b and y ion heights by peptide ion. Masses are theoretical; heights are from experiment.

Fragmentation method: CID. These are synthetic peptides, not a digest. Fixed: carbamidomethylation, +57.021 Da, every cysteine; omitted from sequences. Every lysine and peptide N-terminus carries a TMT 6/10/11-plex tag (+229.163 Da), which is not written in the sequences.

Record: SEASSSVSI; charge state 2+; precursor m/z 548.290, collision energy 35
1) 219.134,42 y2
2) 318.202,3 y3
3) 405.234,3 y4
4) 492.266,8 y5
5) 517.282,8 b3
6) 579.298,1 y6
7) 604.314,3 b4
8) 691.346,3 b5
9) 778.378,8 b6
10) 779.378,3 y8
11) 877.446,100 b7
12) 964.478,4 b8

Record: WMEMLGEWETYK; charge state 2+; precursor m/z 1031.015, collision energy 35
1) 376.276,24 y1
2) 416.250,24 b1
3) 539.339,21 y2
4) 547.290,24 b2
5) 640.387,43 y3
6) 676.333,71 b3
7) 769.429,28 y4
8) 807.373,74 b4
9) 920.457,69 b5
10) 955.509,63 y5
11) 977.479,29 b6
12) 1084.551,16 y6
13) 1106.521,64 b7
14) 1141.573,100 y7
15) 1254.657,44 y8
16) 1292.600,19 b8
17) 1385.697,41 y9
18) 1421.643,29 b9
19) 1514.740,24 y10
20) 1522.691,12 b10
21) 1645.780,30 y11
22) 1685.754,5 b11

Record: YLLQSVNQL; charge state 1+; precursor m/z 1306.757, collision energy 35
1) 393.234,9 b1
2) 506.318,27 b2
3) 619.402,40 b3
4) 688.362,2 y6
5) 747.460,70 b4
6) 801.446,2 y7
7) 834.492,55 b5
8) 914.531,3 y8
9) 933.561,51 b6
10) 1047.604,59 b7
11) 1175.662,100 b8